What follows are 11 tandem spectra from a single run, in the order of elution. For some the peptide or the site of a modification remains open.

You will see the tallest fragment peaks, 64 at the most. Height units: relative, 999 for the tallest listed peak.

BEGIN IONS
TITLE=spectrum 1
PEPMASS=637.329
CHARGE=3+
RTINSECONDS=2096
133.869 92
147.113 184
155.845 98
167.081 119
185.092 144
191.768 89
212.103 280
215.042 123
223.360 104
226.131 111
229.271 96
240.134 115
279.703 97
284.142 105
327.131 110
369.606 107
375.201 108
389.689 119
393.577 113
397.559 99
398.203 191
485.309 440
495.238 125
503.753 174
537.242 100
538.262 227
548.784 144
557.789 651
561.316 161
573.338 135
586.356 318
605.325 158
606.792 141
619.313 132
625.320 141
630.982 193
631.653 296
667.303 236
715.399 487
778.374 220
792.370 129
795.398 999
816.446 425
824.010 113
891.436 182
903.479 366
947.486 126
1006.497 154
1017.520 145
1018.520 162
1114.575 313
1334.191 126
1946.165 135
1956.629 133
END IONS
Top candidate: KPKDPNDPNSTETPAAVK isolated at M+1
Assignment confidence: very high
Formula: C81H133N23O30
Theoretical neutral mass: 1907.9589 Da
Backbone bonds with an ion: 8 of 17
Protein: Kismet, isoform C (kis, B7Z002)
Stretches of unproven order: K1-D7, P14-V17
Ion assignments:
147.113: y1
485.309: y5
586.356: y6
715.399: y7
816.446: y8
903.479: y9
1017.520: y10
1114.575: y11
557.789: y11(2+)
795.398: b7
398.203: b7(2+)
1006.497: b9
503.753: b9(2+)
548.784: y11-H2O(2+)
606.792: y12-NH3(2+)
389.689: b7-NH3(2+)
495.238: b9-NH3(2+)
538.262: b10-H2O(2+)
212.103: int. PN
240.134: int. PAA
327.131: int. DPN
667.303: int. PKDPND
1018.520: y10 M+1

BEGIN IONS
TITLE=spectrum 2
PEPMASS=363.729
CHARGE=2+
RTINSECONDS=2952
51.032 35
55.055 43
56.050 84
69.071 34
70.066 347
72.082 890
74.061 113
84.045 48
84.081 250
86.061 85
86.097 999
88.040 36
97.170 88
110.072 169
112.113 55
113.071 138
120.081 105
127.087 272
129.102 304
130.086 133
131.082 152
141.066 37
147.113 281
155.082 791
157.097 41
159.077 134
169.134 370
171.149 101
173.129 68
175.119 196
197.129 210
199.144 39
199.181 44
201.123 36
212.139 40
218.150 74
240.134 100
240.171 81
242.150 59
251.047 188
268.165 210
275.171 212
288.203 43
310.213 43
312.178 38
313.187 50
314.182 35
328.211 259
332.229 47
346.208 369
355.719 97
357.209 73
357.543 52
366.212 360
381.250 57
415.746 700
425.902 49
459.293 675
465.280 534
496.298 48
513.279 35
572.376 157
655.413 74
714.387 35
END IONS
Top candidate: none found

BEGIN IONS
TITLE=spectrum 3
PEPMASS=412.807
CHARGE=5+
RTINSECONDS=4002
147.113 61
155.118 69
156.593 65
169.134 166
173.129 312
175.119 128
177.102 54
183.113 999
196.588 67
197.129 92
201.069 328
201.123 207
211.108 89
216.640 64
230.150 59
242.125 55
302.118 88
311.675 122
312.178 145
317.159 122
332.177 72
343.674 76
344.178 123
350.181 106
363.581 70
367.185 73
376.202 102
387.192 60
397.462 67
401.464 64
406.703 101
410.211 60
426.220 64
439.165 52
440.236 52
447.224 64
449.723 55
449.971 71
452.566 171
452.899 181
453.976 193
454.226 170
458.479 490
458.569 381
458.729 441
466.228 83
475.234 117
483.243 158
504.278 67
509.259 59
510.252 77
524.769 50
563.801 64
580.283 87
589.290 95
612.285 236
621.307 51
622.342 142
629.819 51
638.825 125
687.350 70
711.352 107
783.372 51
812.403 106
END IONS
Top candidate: EVC[Nethylmaleimide]TKPVEVHTVEGNHR isolated at M+1
Assignment confidence: very high
Formula: C87H139N27O29S
Theoretical neutral mass: 2057.9953 Da
Backbone bonds with an ion: 12 of 16
Stretches of unproven order: E1-K5
Ion assignments:
175.119: y1
312.178: y2
156.593: y2(2+)
426.220: y3
483.243: y4
242.125: y4(2+)
612.285: y5
711.352: y6
812.403: y7
406.703: y7(2+)
475.234: y8(2+)
317.159: y8(3+)
524.769: y9(2+)
350.181: y9(3+)
589.290: y10(2+)
638.825: y11(2+)
687.350: y12(2+)
458.569: y12(3+)
783.372: b6
466.228: y8-H2O(2+)
580.283: y10-H2O(2+)
629.819: y11-H2O(2+)
211.108: b2-H2O
439.165: b3-H2O
201.123: a2

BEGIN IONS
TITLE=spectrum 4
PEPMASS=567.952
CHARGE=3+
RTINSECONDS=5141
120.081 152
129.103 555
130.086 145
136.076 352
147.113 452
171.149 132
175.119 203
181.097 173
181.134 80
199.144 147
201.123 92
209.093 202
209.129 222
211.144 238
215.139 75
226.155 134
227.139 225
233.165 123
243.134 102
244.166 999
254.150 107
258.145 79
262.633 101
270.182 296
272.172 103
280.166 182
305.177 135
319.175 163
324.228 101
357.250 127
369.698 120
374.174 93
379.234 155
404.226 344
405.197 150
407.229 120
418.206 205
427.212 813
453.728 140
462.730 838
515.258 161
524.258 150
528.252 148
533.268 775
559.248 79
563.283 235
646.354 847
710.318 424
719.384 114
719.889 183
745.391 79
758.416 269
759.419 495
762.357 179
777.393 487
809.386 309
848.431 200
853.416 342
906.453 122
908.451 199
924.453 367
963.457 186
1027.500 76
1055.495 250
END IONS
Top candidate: HRTELTDAMLETQR isolated at M+1
Assignment confidence: very high
Formula: C69H117N23O25S
Theoretical neutral mass: 1699.8312 Da
Backbone bonds with an ion: 9 of 13
Protein: Enhancer of mRNA-decapping protein 4 homolog (Ge-1, Q9VKK1)
Stretches of unproven order: H1-E4, T12-Q13
Ion assignments:
175.119: y1
404.226: y3
533.268: y4
646.354: y5
777.393: y6
848.431: y7
963.457: y8
524.258: b4
262.633: b4(2+)
319.175: b5(2+)
369.698: b6(2+)
853.416: b7
427.212: b7(2+)
924.453: b8
462.730: b8(2+)
1055.495: b9
528.252: b9(2+)
515.258: y4-H2O
418.206: b7-H2O(2+)
453.728: b8-H2O(2+)
1027.500: a9
215.139: int. LT
243.134: int. EL
374.174: int. MLE

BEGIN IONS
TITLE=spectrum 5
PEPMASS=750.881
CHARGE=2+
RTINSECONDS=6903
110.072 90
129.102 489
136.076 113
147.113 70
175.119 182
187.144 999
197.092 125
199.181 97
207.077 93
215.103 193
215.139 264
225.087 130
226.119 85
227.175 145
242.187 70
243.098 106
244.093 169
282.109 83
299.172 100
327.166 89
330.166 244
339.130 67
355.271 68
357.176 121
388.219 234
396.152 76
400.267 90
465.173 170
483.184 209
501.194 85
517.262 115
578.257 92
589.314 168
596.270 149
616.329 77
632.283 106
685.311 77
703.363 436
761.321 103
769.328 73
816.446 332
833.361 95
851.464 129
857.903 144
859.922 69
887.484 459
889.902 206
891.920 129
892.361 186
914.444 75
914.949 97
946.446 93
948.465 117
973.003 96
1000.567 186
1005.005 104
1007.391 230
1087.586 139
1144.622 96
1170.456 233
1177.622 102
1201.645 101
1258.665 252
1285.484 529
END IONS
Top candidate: [Acetyl]-EAGGGSLAISVEGPSK
Assignment confidence: very low
Ion assignments:
147.113: y1
388.219: y4
517.262: y5
616.329: y6
703.363: y7
816.446: y8
887.484: y9
1000.567: y10
1144.622: y12
1201.645: y13
1258.665: y14
243.098: b2
501.194: b6
685.311: b8
129.102: y1-H2O
225.087: b2-H2O
282.109: b3-H2O
339.130: b4-H2O
396.152: b5-H2O
483.184: b6-H2O
596.270: b7-H2O
215.103: a2

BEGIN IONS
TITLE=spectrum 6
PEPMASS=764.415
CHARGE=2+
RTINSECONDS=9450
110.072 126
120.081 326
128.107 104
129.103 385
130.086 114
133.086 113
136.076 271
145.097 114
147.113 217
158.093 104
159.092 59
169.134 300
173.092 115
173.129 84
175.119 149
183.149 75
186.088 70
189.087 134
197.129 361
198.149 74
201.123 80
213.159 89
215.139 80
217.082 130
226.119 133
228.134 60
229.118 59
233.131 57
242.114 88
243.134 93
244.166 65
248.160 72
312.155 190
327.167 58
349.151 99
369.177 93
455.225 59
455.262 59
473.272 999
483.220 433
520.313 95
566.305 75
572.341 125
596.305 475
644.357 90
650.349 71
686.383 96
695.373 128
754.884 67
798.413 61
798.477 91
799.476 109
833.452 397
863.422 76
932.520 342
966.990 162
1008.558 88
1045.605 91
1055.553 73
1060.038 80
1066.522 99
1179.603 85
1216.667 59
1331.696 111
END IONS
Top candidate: [Delta:H(2)C(2)]-VADGNLVFNVPQTK
Assignment confidence: high
Theoretical neutral mass: 1526.8093 Da
Backbone bonds with an ion: 11 of 13
Protein: Probable Ufm1-specific protease 2 (Ufsp2, Q9VUR0)
Stretches of unproven order: V1-A2, P11-Q12
Ion assignments:
147.113: y1
248.160: y2
473.272: y4
572.341: y5
686.383: y6
833.452: y7
932.520: y8
1045.605: y9
1216.667: y11
1331.696: y12
197.129: b2
312.155: b3
369.177: b4
483.220: b5
596.305: b6
695.373: b7
1055.553: b10
129.103: y1-H2O
130.086: y1-NH3
455.262: y4-H2O
169.134: a2
455.225: a5
213.159: int. LV
226.119: int. PQ
228.134: int. NL
327.167: int. PQT
120.081: imm(F)

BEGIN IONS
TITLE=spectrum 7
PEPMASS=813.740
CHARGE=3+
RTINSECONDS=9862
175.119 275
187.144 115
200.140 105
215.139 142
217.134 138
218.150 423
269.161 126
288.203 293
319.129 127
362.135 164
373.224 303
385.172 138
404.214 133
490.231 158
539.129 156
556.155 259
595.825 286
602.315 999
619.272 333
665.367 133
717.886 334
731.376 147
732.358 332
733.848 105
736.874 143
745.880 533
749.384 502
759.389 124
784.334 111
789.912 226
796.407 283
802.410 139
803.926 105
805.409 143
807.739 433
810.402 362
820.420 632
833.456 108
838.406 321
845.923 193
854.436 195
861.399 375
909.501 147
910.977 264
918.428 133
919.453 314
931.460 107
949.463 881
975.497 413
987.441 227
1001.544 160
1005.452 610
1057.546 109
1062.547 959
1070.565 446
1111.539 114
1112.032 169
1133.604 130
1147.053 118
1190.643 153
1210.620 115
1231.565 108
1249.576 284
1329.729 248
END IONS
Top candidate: [Delta:H(2)C(2)]-YGDKEIEGSPFKLEAFPTGEAK
Assignment confidence: moderate
Ion assignments:
218.150: y2
404.214: y4
602.315: y6
749.384: y7
820.420: y8
949.463: y9
1062.547: y10
1190.643: y11
595.825: y11(2+)
717.886: y13(2+)
789.912: y15(2+)
854.436: y16(2+)
910.977: y17(2+)
975.497: y18(2+)
362.135: b3
490.231: b4
619.272: b5
732.358: b6
861.399: b7
918.428: b8
1005.452: b9
1249.576: b11
745.880: b13(2+)
810.402: b14(2+)
845.923: b15(2+)
919.453: b16(2+)
1111.539: b20(2+)
1147.053: b21(2+)
200.140: y2-H2O
731.376: y7-H2O
802.410: y8-H2O
931.460: y9-H2O
987.441: b9-H2O
1231.565: b11-H2O
736.874: b13-H2O(2+)
807.739: parent-H2O(3+)
373.224: int. PFK
385.172: int. PTGE
1112.032: b20(2+) M+1

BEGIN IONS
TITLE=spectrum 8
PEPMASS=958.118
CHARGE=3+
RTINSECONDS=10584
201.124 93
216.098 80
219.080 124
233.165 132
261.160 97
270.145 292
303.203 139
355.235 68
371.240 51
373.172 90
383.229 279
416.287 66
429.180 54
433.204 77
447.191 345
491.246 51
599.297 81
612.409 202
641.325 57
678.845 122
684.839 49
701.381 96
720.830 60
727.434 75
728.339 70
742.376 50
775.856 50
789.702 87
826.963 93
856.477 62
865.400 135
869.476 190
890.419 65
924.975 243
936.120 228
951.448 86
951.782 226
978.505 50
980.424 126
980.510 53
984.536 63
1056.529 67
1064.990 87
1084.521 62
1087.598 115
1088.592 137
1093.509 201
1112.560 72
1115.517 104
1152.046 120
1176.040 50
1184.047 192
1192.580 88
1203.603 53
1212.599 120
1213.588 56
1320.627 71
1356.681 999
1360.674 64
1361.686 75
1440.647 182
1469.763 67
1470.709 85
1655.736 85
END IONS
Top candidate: TTSTIHTSNLFM[Oxidation]AEQVLDHEC[Nethylmaleimide]PVR isolated at M+2
Assignment confidence: very high
Formula: C122H192N34O42S2
Theoretical neutral mass: 2869.3375 Da
Backbone bonds with an ion: 13 of 23
Stretches of unproven order: T1-I5, S8-L10, M12-E14, P22-R24
Ion assignments:
371.240: y3
599.297: y4
728.339: y5
865.400: y6
433.204: y6(2+)
980.424: y7
1093.509: y8
1192.580: y9
1320.627: y10
1064.990: y17(2+)
1115.517: y18(2+)
1184.047: y19(2+)
641.325: b6
742.376: b7
1056.529: b10
1203.603: b11
775.856: b14(2+)
1152.046: y19-CH4SO(2+)
373.172: b4-H2O
936.120: parent-CH4SO(3+)
951.448: parent-H2O(3+)
951.782: parent-NH3(3+)

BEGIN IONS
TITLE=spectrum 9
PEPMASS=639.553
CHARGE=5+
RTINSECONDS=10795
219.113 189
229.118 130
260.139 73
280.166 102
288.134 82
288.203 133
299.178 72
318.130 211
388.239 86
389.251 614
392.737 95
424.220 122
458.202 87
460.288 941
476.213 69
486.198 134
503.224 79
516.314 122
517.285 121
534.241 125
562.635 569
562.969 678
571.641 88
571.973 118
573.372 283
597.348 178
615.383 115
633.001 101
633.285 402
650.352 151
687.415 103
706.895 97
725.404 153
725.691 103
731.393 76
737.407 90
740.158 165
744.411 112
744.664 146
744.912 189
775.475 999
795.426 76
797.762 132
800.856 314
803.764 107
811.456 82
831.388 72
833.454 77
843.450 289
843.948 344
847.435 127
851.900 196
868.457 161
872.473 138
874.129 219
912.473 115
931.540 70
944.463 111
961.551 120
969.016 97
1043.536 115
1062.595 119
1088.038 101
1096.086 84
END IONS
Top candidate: AFSEDVLNHKVQLNVELKVTGSPNLATLR isolated at M+1
Assignment confidence: high
Formula: C141H234N40O44
Theoretical neutral mass: 3191.7303 Da
Backbone bonds with an ion: 9 of 28
Protein: Staphylococcal nuclease domain-containing protein 1 (Tudor-SN, Q9W0S7)
Stretches of unproven order: A1-F2, S3-E16, K18-S22, L28-R29
Ion assignments:
288.203: y2
389.251: y3
460.288: y4
573.372: y5
687.415: y6
392.737: y7(2+)
219.113: b2
912.473: b16(2+)
969.016: b17(2+)
803.764: b22(3+)
874.129: b24(3+)
288.134: b3-H2O

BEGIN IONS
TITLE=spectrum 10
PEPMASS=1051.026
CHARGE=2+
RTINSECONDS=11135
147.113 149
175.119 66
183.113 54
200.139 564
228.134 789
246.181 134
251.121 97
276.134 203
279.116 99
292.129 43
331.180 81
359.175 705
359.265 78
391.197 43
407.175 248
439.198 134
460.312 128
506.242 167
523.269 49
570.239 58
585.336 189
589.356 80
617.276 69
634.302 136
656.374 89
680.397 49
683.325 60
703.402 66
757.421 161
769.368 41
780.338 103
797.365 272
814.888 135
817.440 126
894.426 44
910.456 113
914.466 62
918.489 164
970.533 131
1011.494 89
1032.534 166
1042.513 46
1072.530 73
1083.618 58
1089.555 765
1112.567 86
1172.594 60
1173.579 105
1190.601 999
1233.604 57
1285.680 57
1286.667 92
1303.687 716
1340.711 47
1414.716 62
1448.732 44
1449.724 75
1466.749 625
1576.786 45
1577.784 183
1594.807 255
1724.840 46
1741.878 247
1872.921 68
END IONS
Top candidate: NIMFQYLTGNTNNETLVK isolated at M+1
Assignment confidence: very high
Formula: C92H146N24O30S
Theoretical neutral mass: 2099.0357 Da
Backbone bonds with an ion: 16 of 17
Protein: Golgin-245 (Golgin245, Q9W1R3)
Stretches of unproven order: N1-I2
Ion assignments:
147.113: y1
246.181: y2
359.265: y3
460.312: y4
589.356: y5
703.402: y6
817.440: y7
918.489: y8
1032.534: y9
1089.555: y10
1190.601: y11
1303.687: y12
1466.749: y13
1594.807: y14
1741.878: y15
1872.921: y16
228.134: b2
359.175: b3
506.242: b4
634.302: b5
797.365: b6
910.456: b7
1011.494: b8
1072.530: y10-NH3
1172.594: y11-H2O
1173.579: y11-NH3
1285.680: y12-H2O
1286.667: y12-NH3
1448.732: y13-H2O
1449.724: y13-NH3
1576.786: y14-H2O
1577.784: y14-NH3
1724.840: y15-NH3
617.276: b5-NH3
780.338: b6-NH3
200.139: a2
331.180: a3
769.368: a6
251.121: int. MF-CO
276.134: int. FQ
279.116: int. MF
292.129: int. QY
407.175: int. MFQ
439.198: int. FQY
570.239: int. MFQY

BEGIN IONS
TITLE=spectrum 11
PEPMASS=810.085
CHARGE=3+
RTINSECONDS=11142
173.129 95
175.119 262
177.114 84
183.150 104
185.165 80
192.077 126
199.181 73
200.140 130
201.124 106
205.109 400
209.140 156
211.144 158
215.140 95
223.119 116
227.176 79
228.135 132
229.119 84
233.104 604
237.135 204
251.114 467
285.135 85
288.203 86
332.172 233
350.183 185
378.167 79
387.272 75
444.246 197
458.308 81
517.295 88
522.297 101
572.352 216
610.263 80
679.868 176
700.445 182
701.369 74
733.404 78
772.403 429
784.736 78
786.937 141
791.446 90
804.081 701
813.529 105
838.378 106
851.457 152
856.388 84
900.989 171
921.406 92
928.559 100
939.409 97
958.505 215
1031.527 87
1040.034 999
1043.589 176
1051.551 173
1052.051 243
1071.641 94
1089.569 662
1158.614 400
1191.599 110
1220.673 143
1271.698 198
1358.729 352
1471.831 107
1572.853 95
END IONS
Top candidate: [Acetyl]-AHVYDVETLSLDDDLKNAVIR
Assignment confidence: high
Formula: C106H170N28O37
Theoretical neutral mass: 2427.2282 Da
Backbone bonds with an ion: 19 of 20
Protein: RNA-binding protein 4F (Rnp4F, Q9W4D2)
Stretches of unproven order: T8-L9
Ion assignments:
175.119: y1
288.203: y2
387.272: y3
458.308: y4
572.352: y5
700.445: y6
813.529: y7
928.559: y8
1043.589: y9
522.297: y9(2+)
1158.614: y10
1271.698: y11
1358.729: y12
679.868: y12(2+)
1572.853: y14
786.937: y14(2+)
851.457: y15(2+)
900.989: y16(2+)
958.505: y17(2+)
1040.034: y18(2+)
1089.569: y19(2+)
772.403: y20(3+)
251.114: b2
350.183: b3
856.388: b7
1031.527: y18-NH3(2+)
233.104: b2-H2O
332.172: b3-H2O
610.263: b5-H2O
838.378: b7-H2O
223.119: a2
804.081: parent-H2O(3+)
173.129: int. LS-CO
201.124: int. LS
209.140: int. HV-CO
215.140: int. TL
229.119: int. VE
237.135: int. HV
378.167: int. VYD

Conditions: The sample was prepared from Drosophila melanogaster. The sample: strain: S2R+; material: cells; genotype: control knockdown (lacZ dsRNA). Enzymatic digestion was performed using trypsin. The spectra come from Q Exactive Plus, and fragmentation was by HCD.